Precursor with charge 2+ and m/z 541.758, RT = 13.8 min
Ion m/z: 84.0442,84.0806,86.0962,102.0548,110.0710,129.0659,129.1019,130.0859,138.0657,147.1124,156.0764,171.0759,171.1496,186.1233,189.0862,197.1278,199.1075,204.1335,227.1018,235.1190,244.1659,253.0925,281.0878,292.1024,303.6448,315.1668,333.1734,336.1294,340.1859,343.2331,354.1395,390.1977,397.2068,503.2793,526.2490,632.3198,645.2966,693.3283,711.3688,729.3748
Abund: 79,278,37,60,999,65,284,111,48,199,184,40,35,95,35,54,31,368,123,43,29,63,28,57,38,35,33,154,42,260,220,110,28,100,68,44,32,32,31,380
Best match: TDHPEIGEGK [secure, 99%]
Modified residues: none
Bonds covered: 7 of 9
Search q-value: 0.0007
From protein: MICOS complex subunit MIC60 (IMMT, Q16891)
Residues: 171-180
Species: Homo sapiens
Precursor neutral mass: 1081.501 Da
Residues the ladder does not order: T1-H3
Fragment annotation:
84.0442  immonium E-18
84.0806  immonium K-17
86.0962  immonium L/I
102.0548  immonium E
110.0710  immonium H
129.1019  y(1)-18
130.0859  y(1)-17
147.1124  y(1)
186.1233  y(2)-18
189.0862  a(2)
199.1075  int. PE-28
204.1335  y(2)
227.1018  int. PE
235.1190  int. HP
253.0925  int. DH
315.1668  y(3)-18
333.1734  y(3)
336.1294  b(3)-18
340.1859  int. PEI
354.1395  b(3)
390.1977  y(4)
397.2068  int. PEIG
503.2793  y(5)
526.2490  int. PEIGE
632.3198  y(6)
711.3688  y(7)-18
729.3748  y(7)

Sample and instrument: The study covers Caenorhabditis elegans and Homo sapiens. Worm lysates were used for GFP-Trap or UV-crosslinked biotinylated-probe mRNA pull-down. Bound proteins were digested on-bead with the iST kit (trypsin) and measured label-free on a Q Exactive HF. Digestion enzyme: trypsin. Mass spectrometer: Q Exactive HF. Fragmentation method: HCD.